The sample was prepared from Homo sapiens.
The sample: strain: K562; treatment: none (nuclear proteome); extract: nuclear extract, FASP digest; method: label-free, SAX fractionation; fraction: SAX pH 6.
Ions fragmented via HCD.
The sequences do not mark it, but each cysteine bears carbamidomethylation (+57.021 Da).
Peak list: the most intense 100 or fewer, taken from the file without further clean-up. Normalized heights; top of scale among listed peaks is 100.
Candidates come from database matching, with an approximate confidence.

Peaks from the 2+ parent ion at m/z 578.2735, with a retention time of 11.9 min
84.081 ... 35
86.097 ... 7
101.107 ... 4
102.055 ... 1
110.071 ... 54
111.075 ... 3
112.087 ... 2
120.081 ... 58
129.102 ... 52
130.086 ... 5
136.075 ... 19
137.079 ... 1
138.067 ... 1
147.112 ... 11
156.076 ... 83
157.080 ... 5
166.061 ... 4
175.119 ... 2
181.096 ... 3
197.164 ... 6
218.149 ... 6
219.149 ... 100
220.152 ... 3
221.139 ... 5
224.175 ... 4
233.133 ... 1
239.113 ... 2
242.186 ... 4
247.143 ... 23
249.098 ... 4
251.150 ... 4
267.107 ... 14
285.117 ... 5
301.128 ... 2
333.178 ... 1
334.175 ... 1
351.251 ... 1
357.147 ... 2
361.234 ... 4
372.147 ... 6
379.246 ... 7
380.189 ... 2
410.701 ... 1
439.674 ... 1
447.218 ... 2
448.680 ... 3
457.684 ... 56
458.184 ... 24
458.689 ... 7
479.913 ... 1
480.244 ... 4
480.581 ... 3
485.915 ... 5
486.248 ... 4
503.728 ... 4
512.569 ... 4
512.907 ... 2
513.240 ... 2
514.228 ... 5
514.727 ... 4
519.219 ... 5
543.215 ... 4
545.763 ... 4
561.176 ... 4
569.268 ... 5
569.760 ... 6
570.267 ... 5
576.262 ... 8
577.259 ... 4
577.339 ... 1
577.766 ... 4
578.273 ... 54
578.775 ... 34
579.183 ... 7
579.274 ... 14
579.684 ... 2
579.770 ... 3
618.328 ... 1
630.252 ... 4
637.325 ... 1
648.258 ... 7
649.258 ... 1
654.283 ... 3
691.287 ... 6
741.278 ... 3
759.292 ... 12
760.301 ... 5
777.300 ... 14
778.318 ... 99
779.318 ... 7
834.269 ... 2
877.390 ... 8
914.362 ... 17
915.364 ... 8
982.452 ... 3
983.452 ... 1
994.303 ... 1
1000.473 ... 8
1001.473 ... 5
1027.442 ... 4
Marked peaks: 156.076 -> y1+, 285.117 -> y2+, 372.147 -> y3+, 519.219 -> y4+, 648.258 -> y5+, 777.300 -> y6+, 914.362 -> y7+, 457.684 -> y7++, 1027.442 -> y8+, 514.228 -> y8++, 242.186 -> b2+, 379.246 -> b3+, 637.325 -> b5+, 1000.473 -> b8+, 138.067 -> y1-H2O+, 267.107 -> y2-H2O+, 630.252 -> y5-H2O+, 759.292 -> y6-H2O+, 448.680 -> y7-H2O++, 224.175 -> b2-H2O+, 361.234 -> b3-H2O+, 982.452 -> b8-H2O+, 101.107 -> a1+, 351.251 -> a3+, 569.268 -> precursor-H2O++, 569.760 -> precursor-NH3++, 578.273 -> precursor++, 251.150 -> internal-IH, 380.189 -> internal-IHE, 543.215 -> internal-HEEF, 84.081 -> K-NH3 immonium, 86.097 -> L/I immonium, 102.055 -> E immonium, 110.071 -> H immonium, 120.081 -> F immonium, 111.075 -> H immonium isotope, 157.080 -> y1+ isotope, 458.184 -> y7++ isotope, 458.689 -> y7++ 2nd isotope, 514.727 -> y8++ isotope, 570.267 -> precursor-NH3++ isotope, 578.775 -> precursor++ isotope, 579.274 -> precursor++ 2nd isotope, 579.770 -> precursor++ 3rd isotope, 649.258 -> y5+ isotope, 760.301 -> y6-H2O+ isotope, 915.364 -> y7+ isotope, 983.452 -> b8-H2O+ isotope, 1001.473 -> b8+ isotope
First choice: KIHEEFSEH 99%
Calculated monoisotopic mass: 1154.5356 Da | Explained intensity: 58% | Cleavages seen: 8 of 8 | Taxon: Homo sapiens